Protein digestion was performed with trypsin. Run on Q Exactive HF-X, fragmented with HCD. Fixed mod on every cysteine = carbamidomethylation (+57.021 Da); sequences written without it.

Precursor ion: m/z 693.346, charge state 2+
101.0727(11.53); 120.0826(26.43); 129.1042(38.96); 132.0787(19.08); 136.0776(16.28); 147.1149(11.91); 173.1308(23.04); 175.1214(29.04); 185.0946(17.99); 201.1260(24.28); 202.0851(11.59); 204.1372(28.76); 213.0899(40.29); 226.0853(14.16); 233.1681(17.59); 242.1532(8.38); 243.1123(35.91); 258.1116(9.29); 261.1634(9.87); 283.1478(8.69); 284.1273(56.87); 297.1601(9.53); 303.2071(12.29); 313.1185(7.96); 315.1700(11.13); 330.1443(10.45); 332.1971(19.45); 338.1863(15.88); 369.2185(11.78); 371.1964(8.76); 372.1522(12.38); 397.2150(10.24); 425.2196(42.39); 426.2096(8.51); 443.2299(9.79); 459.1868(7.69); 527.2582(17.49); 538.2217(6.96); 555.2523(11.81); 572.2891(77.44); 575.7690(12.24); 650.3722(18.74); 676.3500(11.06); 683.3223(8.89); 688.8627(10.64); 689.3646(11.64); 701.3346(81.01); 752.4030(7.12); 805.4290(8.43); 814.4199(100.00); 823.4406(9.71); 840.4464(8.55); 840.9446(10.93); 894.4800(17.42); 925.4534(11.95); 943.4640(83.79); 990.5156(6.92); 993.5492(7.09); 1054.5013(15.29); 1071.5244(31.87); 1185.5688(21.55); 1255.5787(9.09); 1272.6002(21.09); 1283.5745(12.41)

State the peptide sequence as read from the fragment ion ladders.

The neutral mass calculated from the precursor m/z 693.346 and charge 2+ is 1384.677 Da.

Start at 19.018 (water plus a proton) and follow the y series from the C-terminus:
y1 175.1214: +156.1036 = R
y2 338.1863: +163.0649 = Y
y3 425.2196: +87.0333 = S
y4 572.2891: +147.0695 = F
y5 701.3346: +129.0455 = E
y6 814.4199: +113.0853 = L/I
y7 943.4640: +129.0441 = E
y8 1071.5244: +128.0604 = Q
y9 1185.5688: +114.0444 = N
y10 1272.6002: +87.0314 = S
Step from the final y ion to the whole peptide (MH+): 113.08 = L/I

The b ions, taken from the N-terminus, build up from a proton (1.007):
b2 201.1260: +200.1187 = tentatively L/I + S, or T + V, order unknown
b3 315.1700: +114.0440 = N
b4 443.2299: +128.0599 = Q

The sequence assigned to this spectrum is LSNQELEFSYR, and its computed mass is 1384.662 Da. The steps do not tell L from I, so the letters chosen there are not shown by the ladders.

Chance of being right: 99%
Ion assignments:
y(6) 814.4199
y(7) 943.4640
y(5) 701.3346
y(4) 572.2891
y(3) 425.2196
int NQ 243.1123
y(8) 1071.5244
y(1) 175.1214
immonium F 120.0826
b(2) 201.1260
a(2) 173.1308
y(9) 1185.5688
y(10) 1272.6002
y(8)-H2O++ 527.2582
immonium Y 136.0776
y(2) 338.1863
y(8)-NH3 1054.5013
y(7)-H2O 925.4534
b(5)-NH3 555.2523
int SN 202.0851
immonium Q 101.0727
b(3) 315.1700
int SNQ 330.1443
b(4) 443.2299
b(3)-H2O 297.1601
int QE 258.1116
y(10)-NH3 1255.5787
y(5)-H2O 683.3223
int QEL 371.1964
int SNQE 459.1868